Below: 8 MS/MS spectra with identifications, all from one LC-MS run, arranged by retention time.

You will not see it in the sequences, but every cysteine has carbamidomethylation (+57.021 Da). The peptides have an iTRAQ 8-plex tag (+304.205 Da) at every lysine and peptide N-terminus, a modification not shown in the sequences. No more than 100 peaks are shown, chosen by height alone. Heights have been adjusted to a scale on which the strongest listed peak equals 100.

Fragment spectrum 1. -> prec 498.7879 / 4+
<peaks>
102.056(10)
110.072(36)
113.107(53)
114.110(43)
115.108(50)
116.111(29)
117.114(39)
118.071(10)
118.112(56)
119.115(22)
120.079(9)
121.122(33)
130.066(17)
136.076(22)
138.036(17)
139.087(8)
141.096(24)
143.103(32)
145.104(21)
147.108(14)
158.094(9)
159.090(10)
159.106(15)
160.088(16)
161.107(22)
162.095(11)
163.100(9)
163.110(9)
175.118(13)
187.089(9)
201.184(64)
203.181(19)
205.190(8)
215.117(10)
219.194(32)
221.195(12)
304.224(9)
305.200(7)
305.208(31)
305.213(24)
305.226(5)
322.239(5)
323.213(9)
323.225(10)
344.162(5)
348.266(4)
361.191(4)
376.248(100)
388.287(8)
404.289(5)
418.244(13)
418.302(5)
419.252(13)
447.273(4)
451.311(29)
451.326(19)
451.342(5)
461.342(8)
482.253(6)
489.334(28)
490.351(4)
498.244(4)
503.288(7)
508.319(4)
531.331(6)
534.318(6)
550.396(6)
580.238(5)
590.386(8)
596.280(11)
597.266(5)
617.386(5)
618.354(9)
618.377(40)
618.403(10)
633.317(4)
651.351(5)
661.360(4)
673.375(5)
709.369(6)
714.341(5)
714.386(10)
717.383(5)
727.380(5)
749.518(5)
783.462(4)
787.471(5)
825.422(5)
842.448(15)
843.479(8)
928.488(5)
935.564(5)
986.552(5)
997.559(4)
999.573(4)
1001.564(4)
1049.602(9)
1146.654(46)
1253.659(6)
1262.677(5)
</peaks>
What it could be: {"ALEIDPNNRDVK": "near certain, 99%"}
Assignments: 451.311 y1 +K, 550.396 y2 +V, 935.564 y5 +NRD, 1049.602 y6 +N, 1146.654 y7 +P, 376.248 b1 +A, 489.334 b2 +L, 618.377 b3 +E, 461.342 a2, 590.386 a3, 102.056 E immonium, 305.213 whole tag, 113.107 reporter ion, 114.110 reporter ion, 115.108 reporter ion, 116.111 reporter ion, 117.114 reporter ion, 118.112 reporter ion, 119.115 reporter ion, 121.122 reporter ion

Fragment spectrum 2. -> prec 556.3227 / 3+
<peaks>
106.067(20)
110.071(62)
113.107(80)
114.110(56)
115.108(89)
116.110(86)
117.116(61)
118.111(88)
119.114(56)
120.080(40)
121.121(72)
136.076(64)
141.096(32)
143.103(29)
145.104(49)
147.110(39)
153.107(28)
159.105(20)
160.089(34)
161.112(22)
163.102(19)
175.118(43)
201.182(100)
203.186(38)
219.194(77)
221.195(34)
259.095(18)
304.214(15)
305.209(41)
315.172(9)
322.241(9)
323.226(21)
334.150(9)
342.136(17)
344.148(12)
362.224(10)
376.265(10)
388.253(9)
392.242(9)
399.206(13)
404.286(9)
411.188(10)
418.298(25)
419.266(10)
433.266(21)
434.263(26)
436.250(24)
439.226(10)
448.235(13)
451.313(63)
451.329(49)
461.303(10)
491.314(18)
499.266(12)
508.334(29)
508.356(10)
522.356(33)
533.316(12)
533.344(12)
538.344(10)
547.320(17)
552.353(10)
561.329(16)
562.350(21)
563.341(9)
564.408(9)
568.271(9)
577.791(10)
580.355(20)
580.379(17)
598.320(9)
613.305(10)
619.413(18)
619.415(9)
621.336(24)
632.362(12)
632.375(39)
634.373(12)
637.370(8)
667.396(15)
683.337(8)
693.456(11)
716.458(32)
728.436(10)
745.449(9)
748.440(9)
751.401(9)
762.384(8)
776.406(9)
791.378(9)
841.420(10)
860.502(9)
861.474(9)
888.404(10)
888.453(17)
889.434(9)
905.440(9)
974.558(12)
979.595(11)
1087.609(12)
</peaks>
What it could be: {"QQALDNLEK": "very likely, 90%"}
Assignments: 451.313 y1 +K, 580.355 y2 +E, 693.456 y3 +L, 433.266 b1 +Q, 561.329 b2 +Q, 632.362 b3 +A, 745.449 b4 +L, 1087.609 b7 +DNL, 562.350 y2-H2O, 563.341 y2-NH3, 728.436 b4-NH3, 533.344 a2, 113.107 reporter ion, 114.110 reporter ion, 115.108 reporter ion, 116.110 reporter ion, 117.116 reporter ion, 118.111 reporter ion, 119.114 reporter ion, 121.121 reporter ion

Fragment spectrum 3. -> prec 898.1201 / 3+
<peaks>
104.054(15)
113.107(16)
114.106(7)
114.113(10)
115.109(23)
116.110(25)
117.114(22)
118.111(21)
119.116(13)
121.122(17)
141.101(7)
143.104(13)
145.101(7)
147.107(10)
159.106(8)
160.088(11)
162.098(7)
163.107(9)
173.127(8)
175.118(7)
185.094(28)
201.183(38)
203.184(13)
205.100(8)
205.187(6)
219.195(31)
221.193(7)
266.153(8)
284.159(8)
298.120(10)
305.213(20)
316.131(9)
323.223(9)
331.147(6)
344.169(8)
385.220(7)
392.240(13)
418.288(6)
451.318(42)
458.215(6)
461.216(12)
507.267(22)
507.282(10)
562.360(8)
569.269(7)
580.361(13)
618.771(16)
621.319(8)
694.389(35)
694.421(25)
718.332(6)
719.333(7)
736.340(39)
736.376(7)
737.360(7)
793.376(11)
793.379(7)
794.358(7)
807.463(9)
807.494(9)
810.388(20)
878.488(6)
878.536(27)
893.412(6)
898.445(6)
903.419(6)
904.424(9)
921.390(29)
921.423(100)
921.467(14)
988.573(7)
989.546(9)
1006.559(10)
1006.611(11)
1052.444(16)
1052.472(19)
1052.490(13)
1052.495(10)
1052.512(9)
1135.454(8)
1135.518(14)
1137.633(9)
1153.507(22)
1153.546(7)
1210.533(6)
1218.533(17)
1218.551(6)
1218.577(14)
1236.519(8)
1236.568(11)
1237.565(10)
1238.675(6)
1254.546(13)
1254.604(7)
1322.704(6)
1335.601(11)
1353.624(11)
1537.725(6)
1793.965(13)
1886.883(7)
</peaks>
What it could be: {"SDNDGQMTTVTTMQAINEK": "near certain, 99%"}
Assignments: 451.318 y1 +K, 580.361 y2 +E, 807.494 y4 +IN, 878.536 y5 +A, 1137.633 y7 +MQ, 1238.675 y8 +T, 392.240 b1 +S, 507.267 b2 +D, 621.319 b3 +N, 736.340 b4 +D, 793.376 b5 +G, 921.423 b6 +Q, 1052.472 b7 +M, 1153.507 b8 +T, 1254.546 b9 +T, 1353.624 b10 +V, 562.360 y2-H2O, 988.573 y6-H2O, 989.546 y6-NH3, 1322.704 y9-NH3, 718.332 b4-H2O, 903.419 b6-H2O, 1135.518 b8-H2O, 1236.568 b9-H2O, 1335.601 b10-H2O, 1537.725 b12-H2O, 104.054 M immonium, 305.213 whole tag, 113.107 reporter ion, 114.106 reporter ion, 114.113 reporter ion, 115.109 reporter ion, 116.110 reporter ion, 117.114 reporter ion, 118.111 reporter ion, 119.116 reporter ion, 121.122 reporter ion, 1237.565 b9-H2O M+1

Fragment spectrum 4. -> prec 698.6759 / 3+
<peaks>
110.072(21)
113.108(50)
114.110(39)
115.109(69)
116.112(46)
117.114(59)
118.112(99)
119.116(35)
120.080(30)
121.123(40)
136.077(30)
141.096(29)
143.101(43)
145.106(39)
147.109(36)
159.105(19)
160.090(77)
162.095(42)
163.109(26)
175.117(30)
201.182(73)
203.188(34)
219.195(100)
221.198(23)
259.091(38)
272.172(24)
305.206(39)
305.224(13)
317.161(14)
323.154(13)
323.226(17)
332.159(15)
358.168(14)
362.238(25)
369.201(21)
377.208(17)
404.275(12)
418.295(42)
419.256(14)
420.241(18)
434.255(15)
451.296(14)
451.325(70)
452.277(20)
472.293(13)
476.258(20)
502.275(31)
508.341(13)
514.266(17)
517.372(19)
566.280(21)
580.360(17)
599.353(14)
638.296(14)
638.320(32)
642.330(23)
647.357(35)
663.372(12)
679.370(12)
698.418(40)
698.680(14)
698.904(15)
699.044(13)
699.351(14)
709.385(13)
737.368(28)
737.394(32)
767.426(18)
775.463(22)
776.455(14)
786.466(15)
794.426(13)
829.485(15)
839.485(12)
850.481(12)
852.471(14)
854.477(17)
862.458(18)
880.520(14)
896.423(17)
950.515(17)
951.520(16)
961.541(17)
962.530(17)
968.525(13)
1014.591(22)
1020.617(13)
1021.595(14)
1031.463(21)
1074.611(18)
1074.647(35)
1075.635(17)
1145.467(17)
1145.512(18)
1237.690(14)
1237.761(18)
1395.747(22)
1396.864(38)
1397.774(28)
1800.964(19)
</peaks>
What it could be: {"GM[Oxidation]EVLVNMEEQHMAR": "very likely, 90%"}
Assignments: 175.117 y1 +R, 514.266 y4 +HMA, 642.330 y5 +Q, 1031.463 y8 +MEE, 1145.467 y9 +N, 362.238 b1 +G, 638.320 b3 +M[Oxidation]E, 737.368 b4 +V, 850.481 b5 +L, 698.680 parent^3+, 110.072 H immonium, 113.108 reporter ion, 114.110 reporter ion, 115.109 reporter ion, 116.112 reporter ion, 117.114 reporter ion, 118.112 reporter ion, 119.116 reporter ion, 121.123 reporter ion

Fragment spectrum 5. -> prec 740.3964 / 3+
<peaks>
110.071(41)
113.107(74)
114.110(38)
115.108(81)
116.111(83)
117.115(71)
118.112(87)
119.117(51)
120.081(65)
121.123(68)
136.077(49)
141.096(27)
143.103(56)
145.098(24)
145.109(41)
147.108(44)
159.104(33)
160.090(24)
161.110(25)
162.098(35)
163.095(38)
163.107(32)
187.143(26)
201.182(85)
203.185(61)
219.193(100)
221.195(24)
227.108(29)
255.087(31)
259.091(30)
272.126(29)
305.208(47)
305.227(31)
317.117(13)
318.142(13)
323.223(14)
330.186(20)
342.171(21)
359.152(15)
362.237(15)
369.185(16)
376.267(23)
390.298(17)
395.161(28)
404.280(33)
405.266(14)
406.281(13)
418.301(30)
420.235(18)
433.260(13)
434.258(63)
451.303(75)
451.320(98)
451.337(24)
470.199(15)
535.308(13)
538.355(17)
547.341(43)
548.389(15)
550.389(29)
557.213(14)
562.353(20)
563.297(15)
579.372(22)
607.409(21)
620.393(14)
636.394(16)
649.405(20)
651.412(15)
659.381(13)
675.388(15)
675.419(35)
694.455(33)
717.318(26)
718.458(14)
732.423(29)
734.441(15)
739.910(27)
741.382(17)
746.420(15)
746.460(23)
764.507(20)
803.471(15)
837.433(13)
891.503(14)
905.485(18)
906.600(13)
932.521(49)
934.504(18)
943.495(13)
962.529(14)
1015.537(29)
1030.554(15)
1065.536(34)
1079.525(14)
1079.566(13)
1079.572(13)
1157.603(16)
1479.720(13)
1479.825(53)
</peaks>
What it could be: {"EIQAGEM[Oxidation]VEFASGVK": "very likely, 90%"}
Assignments: 451.320 y1 +K, 550.389 y2 +V, 607.409 y3 +G, 434.258 b1 +E, 547.341 b2 +I, 803.471 b5 +QAG, 1079.525 b7 +EM[Oxidation], 1015.537 b7-CH4SO, 113.107 reporter ion, 114.110 reporter ion, 115.108 reporter ion, 116.111 reporter ion, 117.115 reporter ion, 118.112 reporter ion, 119.117 reporter ion

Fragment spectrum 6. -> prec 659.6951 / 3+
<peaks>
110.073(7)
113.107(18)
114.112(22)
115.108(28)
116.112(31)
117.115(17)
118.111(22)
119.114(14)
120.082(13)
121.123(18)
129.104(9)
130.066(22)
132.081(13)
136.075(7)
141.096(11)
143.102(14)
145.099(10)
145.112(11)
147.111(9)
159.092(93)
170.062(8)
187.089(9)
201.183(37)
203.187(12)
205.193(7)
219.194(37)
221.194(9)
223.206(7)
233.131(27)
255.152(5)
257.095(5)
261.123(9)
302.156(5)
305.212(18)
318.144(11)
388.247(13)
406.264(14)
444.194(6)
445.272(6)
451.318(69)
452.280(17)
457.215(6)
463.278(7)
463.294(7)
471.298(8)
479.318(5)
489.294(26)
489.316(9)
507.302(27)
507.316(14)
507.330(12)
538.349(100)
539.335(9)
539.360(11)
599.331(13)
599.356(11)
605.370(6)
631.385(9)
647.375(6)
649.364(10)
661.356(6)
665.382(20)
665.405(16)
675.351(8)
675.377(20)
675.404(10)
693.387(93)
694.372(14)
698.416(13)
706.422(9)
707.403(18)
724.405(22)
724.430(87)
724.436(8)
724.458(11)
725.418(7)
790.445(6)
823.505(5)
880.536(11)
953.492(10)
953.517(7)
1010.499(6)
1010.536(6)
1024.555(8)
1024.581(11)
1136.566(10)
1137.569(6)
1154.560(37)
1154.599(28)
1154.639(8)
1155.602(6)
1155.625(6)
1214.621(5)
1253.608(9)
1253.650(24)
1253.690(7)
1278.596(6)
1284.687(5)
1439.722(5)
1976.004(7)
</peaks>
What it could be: {"TTWPYGSGVWSK": "near certain, 99%"}
Assignments: 451.318 y1 +K, 538.349 y2 +S, 724.430 y3 +W, 823.505 y4 +V, 880.536 y5 +G, 1024.581 y7 +GS, 1284.687 y9 +PY, 406.264 b1 +T, 507.302 b2 +T, 693.387 b3 +W, 790.445 b4 +P, 953.492 b5 +Y, 1010.536 b6 +G, 1154.560 b8 +SG, 1253.650 b9 +V, 1439.722 b10 +W, 706.422 y3-H2O, 707.403 y3-NH3, 489.294 b2-H2O, 675.377 b3-H2O, 1136.566 b8-H2O, 479.318 a2, 665.382 a3, 261.123 int. PY, 318.144 int. PYG, 136.075 Y immonium, 159.092 W immonium, 305.212 whole tag, 113.107 reporter ion, 114.112 reporter ion, 115.108 reporter ion, 116.112 reporter ion, 117.115 reporter ion, 118.111 reporter ion, 119.114 reporter ion, 1137.569 b8-H2O M+1

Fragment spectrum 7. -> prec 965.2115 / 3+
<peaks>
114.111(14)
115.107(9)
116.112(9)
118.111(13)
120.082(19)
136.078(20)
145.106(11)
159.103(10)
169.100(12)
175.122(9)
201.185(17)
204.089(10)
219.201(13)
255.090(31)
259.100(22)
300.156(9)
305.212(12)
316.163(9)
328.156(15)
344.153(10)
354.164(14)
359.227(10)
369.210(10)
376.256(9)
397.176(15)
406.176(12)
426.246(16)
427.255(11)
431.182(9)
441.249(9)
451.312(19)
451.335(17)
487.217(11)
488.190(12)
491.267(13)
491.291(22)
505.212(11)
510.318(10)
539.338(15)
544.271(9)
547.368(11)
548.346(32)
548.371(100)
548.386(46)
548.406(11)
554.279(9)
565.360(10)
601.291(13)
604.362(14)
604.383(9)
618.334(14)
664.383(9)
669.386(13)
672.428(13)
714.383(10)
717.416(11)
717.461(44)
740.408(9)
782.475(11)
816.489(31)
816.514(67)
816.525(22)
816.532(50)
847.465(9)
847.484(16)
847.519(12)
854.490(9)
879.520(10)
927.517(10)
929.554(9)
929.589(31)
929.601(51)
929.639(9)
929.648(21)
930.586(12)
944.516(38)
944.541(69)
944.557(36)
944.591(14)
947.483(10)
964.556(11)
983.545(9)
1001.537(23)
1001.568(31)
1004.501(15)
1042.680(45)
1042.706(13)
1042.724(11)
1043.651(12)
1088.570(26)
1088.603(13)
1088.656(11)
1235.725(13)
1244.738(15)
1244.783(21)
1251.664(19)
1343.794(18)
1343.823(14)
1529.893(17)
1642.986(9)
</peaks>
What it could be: {"ADLLVLLSDVEGLYSGPPSDPK": "near certain, 99%"}
Assignments: 451.312 y1 +K, 548.371 y2 +P, 847.484 y5 +PSD, 944.541 y6 +P, 1001.568 y7 +G, 1088.603 y8 +S, 1251.664 y9 +Y, 376.256 b1 +A, 491.267 b2 +D, 604.362 b3 +L, 717.461 b4 +L, 816.514 b5 +V, 929.601 b6 +L, 1042.680 b7 +L, 1244.738 b9 +SD, 1343.823 b10 +V, 1529.893 b12 +EG, 1642.986 b13 +L, 927.517 y6-NH3, 983.545 y7-H2O, 300.156 int. EGL, 397.176 int. PPSD, 431.182 int. SDVE, 136.078 Y immonium, 305.212 whole tag, 114.111 reporter ion, 115.107 reporter ion, 116.112 reporter ion, 118.111 reporter ion

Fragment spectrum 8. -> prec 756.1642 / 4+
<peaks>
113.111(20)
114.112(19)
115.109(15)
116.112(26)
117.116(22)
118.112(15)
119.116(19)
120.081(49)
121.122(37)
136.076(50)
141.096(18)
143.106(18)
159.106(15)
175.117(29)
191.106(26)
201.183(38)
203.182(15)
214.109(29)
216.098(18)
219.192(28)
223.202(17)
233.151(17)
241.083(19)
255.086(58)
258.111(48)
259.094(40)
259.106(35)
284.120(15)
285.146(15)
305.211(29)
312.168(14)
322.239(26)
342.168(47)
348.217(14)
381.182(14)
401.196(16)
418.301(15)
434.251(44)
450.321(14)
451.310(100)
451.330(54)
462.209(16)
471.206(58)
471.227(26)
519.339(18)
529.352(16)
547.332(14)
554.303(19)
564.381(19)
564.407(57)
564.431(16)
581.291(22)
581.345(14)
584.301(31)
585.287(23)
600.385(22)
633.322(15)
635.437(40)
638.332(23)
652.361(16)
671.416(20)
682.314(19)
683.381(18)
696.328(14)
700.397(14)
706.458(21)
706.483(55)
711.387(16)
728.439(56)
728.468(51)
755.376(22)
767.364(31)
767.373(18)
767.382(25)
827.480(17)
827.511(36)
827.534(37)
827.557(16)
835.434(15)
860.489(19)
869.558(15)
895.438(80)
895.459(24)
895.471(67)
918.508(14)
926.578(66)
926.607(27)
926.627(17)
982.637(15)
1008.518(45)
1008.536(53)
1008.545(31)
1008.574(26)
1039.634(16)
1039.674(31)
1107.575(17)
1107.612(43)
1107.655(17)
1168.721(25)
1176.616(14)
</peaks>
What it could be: {"EFGEQLVSQVDSVTTDLYAALK": "near certain, 99%"}
Assignments: 451.310 y1 +K, 564.407 y2 +L, 635.437 y3 +A, 706.483 y4 +A, 982.637 y6 +LY, 434.251 b1 +E, 638.332 b3 +FG, 767.382 b4 +E, 895.438 b5 +Q, 1008.536 b6 +L, 1107.612 b7 +V, 1176.616 b8-H2O, 136.076 Y immonium, 305.211 whole tag, 113.111 reporter ion, 114.112 reporter ion, 115.109 reporter ion, 116.112 reporter ion, 117.116 reporter ion, 118.112 reporter ion, 119.116 reporter ion, 121.122 reporter ion

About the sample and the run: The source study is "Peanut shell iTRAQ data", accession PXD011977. Organism of origin: Arachis hypogaea. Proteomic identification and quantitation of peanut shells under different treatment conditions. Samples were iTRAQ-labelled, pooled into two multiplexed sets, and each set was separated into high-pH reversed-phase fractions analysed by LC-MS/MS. Experimental condition: run type: fraction series; material: shell; extract: high-pH reversed-phase peptide fraction; itraq channels: mixed treatment conditions. The enzyme used for digestion was trypsin. Data acquired on TripleTOF 5600.